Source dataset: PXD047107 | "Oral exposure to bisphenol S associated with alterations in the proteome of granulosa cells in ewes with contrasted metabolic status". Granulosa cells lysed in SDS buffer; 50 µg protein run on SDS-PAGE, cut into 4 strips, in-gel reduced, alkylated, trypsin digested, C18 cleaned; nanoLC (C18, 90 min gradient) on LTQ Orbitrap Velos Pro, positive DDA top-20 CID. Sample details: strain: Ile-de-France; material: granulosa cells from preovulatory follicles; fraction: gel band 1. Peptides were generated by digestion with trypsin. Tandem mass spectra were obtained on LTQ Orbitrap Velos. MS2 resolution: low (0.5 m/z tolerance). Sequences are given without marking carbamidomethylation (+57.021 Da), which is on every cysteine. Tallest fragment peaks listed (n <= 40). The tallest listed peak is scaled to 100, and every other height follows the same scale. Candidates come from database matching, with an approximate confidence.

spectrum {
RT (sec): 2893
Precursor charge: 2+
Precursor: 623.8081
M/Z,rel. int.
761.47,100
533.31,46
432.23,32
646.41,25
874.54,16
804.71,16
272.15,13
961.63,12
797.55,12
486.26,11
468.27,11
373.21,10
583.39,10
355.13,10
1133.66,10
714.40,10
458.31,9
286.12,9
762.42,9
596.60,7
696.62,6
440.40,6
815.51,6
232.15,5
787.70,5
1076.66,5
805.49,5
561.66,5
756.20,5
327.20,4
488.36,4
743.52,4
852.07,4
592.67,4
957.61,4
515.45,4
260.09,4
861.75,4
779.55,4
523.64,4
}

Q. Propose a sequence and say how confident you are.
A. IGDSIDLTCPR
Match confidence: 0.99

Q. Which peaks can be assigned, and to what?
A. 272.15 y2; 432.23 y3; 533.31 y4; 646.41 y5; 761.47 y6; 874.54 y7; 961.63 y8; 1076.66 y9; 1133.66 y10; 286.12 b3; 373.21 b4; 486.26 b5; 714.40 b7; 815.51 b8; 743.52 y6-H2O; 355.13 b4-H2O; 468.27 b5-H2O; 583.39 b6-H2O; 797.55 b8-H2O; 957.61 b9-H2O; 458.31 a5; 762.42 y6 isotope